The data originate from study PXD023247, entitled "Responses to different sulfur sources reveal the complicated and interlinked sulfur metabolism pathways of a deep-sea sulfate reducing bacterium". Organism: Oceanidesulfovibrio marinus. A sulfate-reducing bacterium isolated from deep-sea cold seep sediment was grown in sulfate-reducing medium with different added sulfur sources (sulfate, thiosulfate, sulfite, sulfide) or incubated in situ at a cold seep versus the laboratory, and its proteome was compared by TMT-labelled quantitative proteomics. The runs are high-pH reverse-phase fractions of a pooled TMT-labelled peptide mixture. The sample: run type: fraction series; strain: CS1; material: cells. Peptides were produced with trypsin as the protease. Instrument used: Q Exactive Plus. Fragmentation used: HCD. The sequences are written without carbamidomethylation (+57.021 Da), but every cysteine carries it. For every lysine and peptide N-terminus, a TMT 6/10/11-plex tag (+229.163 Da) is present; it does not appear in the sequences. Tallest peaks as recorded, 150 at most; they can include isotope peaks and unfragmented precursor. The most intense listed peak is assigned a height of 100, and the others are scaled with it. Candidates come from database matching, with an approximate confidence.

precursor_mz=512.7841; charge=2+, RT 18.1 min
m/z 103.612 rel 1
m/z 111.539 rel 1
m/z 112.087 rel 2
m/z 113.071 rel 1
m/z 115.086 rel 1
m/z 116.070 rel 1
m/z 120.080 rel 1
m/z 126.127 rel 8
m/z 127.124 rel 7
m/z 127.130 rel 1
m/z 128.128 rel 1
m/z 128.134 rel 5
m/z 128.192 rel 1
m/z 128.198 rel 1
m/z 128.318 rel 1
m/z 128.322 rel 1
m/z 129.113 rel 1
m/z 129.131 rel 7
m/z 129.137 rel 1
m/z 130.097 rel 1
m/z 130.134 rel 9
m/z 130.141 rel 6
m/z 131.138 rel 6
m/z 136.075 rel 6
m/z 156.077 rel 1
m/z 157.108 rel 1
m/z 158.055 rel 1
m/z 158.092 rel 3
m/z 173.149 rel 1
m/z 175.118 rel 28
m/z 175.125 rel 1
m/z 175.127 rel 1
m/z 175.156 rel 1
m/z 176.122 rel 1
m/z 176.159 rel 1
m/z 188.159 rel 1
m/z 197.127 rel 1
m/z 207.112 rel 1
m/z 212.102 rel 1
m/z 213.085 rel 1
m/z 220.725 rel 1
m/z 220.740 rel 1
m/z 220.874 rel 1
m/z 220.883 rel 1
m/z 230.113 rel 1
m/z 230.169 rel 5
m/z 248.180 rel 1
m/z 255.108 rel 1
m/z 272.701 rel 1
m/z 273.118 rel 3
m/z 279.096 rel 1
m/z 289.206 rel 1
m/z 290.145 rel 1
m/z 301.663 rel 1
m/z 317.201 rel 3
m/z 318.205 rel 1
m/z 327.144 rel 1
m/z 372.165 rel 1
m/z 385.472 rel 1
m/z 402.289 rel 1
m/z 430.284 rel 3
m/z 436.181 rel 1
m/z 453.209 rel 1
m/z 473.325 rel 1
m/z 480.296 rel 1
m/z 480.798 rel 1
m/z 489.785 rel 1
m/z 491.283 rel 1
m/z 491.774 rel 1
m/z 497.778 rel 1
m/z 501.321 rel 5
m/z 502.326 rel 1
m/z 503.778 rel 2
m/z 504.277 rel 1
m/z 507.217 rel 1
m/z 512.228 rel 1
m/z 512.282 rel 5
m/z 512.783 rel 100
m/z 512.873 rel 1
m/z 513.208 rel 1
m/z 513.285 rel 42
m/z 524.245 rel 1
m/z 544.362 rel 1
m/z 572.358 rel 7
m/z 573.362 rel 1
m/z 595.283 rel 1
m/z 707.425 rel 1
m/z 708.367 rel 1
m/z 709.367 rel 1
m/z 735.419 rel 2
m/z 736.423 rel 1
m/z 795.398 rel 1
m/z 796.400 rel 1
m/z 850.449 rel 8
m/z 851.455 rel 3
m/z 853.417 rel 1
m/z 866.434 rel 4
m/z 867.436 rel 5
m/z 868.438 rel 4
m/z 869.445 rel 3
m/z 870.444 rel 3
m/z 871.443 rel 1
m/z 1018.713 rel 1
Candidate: SLAAYDR [secure]
Modifications: only the fixed ones
Elemental formula: C42[13C]4H74N11[15N]O14
Error: -1.5 ppm
Bonds covered: 6 of 6
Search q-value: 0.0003
Observed mass: 1023.554 Da
Order not shown by the fragments: none
Fragment ions:
- 512.78: precursor 2+
- 513.29: precursor 2+ 13C
- 175.12: y1
- 130.13: reporter ion
- 850.45: b6
- 126.13: reporter ion
- 129.13: reporter ion
- 127.12: reporter ion
- 572.36: b4
- 131.14: reporter ion
- 130.14: reporter ion
- 136.08: imm. Y
- 128.13: reporter ion
- 230.17: intact tag
- 501.32: b3
- 273.12: y2-NH3
- 158.09: y1-NH3
- 317.20: b1
- 430.28: b2
- 851.46: b6 13C
- 735.42: b5
- 503.78: precursor-H2O 2+
- 112.09: imm. R-NH3
- 595.28: y5
- 573.36: b4 13C
- 708.37: y6
- 436.18: y3-NH3
- 502.33: b3 13C
- 504.28: precursor-H2O 2+ 13C
- 402.29: a2
- 289.21: a1
- 279.10: YD internal
- 290.15: y2
- 524.25: y4
- 157.11: y1-H2O
- 709.37: y6 13C
- 128.13: reporter ion
- 544.36: a4
- 129.14: reporter ion
- 127.13: reporter ion
- 453.21: y3
- 736.42: b5 13C
- 707.43: a5
- 507.22: y4-NH3
- 129.11: imm. R
- 318.21: b1 13C
- 473.33: a3